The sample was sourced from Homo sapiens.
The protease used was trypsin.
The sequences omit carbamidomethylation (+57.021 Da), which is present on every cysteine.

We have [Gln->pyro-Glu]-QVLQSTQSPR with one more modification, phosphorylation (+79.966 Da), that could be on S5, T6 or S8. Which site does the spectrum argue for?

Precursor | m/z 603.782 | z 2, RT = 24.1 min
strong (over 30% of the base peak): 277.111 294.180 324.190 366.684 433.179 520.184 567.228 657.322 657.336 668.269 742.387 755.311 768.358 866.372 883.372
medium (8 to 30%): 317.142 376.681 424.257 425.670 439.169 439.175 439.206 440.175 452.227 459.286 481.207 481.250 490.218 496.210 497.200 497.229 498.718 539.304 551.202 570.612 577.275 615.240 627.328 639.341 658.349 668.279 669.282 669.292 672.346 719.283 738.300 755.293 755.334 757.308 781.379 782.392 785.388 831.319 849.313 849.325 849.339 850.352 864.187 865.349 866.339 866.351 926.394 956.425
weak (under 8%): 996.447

A fit to y3 at 439.169 and y4 at 567.228 is obtained with S8 and not with T6. S8 accounts for y3 at 439.169, y4 at 567.228 and y5 at 668.279, which S5 cannot do. Modification site S8, peptide [Gln->pyro-Glu]-QVLQSTQS[Phospho]PR.

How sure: confident, 99%
Fragment assignments: y6-H3PO4 (657.336) | y6 (755.311) | y7 (883.372) | y7-H2O^2+ (433.179) | b3 (324.190) | y4 (567.228) | y8-NH3^2+ (490.218) | y7-NH3 (866.339) | y3 (439.169) | y7-H2O (865.349) | y5 (668.279) | y7-H3PO4 (785.388) | y8 (996.447)